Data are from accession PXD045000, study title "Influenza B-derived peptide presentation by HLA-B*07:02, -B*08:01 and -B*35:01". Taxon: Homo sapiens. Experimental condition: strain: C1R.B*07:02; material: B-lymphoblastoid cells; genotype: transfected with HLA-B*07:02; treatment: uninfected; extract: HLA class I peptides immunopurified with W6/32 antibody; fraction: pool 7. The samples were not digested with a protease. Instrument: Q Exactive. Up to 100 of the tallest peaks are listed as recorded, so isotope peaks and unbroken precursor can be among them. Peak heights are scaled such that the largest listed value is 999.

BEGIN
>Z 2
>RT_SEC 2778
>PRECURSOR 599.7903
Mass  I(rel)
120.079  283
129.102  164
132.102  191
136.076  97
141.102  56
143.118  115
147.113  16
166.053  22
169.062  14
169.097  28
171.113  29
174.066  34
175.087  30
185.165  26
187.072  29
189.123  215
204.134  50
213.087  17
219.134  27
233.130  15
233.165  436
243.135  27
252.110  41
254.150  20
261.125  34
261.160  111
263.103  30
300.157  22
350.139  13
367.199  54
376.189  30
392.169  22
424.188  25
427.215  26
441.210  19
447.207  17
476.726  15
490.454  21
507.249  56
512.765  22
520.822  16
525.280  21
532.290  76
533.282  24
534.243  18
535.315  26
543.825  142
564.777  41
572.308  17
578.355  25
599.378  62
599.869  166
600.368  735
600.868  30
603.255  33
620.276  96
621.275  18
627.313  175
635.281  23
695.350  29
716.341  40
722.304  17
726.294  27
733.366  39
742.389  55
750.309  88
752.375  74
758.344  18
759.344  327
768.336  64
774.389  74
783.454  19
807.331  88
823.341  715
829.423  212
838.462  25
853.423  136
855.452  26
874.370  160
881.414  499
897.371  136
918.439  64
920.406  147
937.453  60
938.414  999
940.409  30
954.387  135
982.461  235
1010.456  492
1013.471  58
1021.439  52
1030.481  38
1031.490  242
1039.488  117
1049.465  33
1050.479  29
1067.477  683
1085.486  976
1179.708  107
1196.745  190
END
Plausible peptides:
* IFDRYGEEGL (prob. 99%)
Theoretical neutral mass: 1197.5666 Da; Share of listed intensity explained: 51%; Bonds covered: 9 of 9; Source protein: DnaJ homolog subfamily B member 1 (DNAJB1, P25685); Protein positions: 63-72; Organism: Homo sapiens; Neutral mass: 1197.566 Da
Peak assignments:
- Imm-F, 120.079
- y1, 132.102
- Imm-Y, 136.076
- int GE-H2O, 169.062
- y2-H2O, 171.113
- int GE, 187.072
- y2, 189.123
- a2, 233.165
- b2, 261.160
- int FD, 263.103
- y3-H2O, 300.157
- b3, 376.189
- b7^2, 441.210
- y4, 447.207
- b4, 532.290
- b9^2, 534.243
- b5, 695.350
- b6, 752.375
- a7, 853.423
- b7, 881.414
- y8-H2O, 920.406
- y8, 938.414
- a8, 982.461
- b8, 1010.456
- a9, 1039.488
- b9-H2O, 1049.465
- b9, 1067.477
- y9, 1085.486